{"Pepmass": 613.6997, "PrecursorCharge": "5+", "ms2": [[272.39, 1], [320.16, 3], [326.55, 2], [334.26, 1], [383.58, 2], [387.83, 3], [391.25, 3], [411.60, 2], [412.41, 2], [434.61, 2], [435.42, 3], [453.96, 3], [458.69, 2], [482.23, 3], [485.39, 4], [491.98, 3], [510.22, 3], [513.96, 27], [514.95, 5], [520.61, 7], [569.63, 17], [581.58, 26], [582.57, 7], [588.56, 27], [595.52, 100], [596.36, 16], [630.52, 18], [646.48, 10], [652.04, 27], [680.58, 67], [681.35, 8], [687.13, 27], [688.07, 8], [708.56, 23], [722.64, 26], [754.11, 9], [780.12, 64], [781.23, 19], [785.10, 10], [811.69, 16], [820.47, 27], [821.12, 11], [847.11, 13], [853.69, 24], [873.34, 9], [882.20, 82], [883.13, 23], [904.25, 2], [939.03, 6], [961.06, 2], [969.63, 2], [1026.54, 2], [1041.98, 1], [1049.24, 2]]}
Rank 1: DRHENIGFGYIGFDALNYIVHHDSFK (almost certain)
Modifications: none
Formula: C141H198N38O40
Precursor mass error: -0.2 ppm
Measured neutral mass: 3063.462 Da
Stretches of unproven order: D1-F8, N17-Y18, V20-K26
Peaks accounted for: 391.25 [b3-H2O+]; 435.42 [y7++]; 485.39 [b8++]; 491.98 [y8++]; 510.22 [a4+]; 513.96 [b9++]; 520.61 [y13+++]; 569.63 [y14+++]; 588.56 [y15+++]; 595.52 [b10++]; 630.52 [y10++]; 652.04 [b11++ or b5+]; 680.58 [y17+++ or b12++]; 687.13 [y11++]; 722.64 [y12++]; 754.11 [b13++]; 780.12 [y13++]; 811.69 [b14++ or b21+++]; 847.11 [b15++]; 853.69 [y14++]; 882.20 [y15++]

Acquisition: The material is from Staphylococcus aureus subsp. aureus str. Newman. Glass-bead lysis, TCEP reduction, iodoacetamide alkylation, tryptic in-solution digest, C18 ZipTip desalting; nanoLC (20 cm C18, 180 min acetonitrile gradient) on Orbitrap Elite/Velos Pro, full scan at 60,000 resolution, top-20 CID MS/MS in ion trap. Experimental condition: strain: Newman; material: cells; medium: chemically defined medium without methionine; treatment: methionine addition after methionine deprivation; dose: 10 mM methionine. Digestion was done with trypsin. Low-resolution MS/MS; allow 0.5 m/z on fragment masses.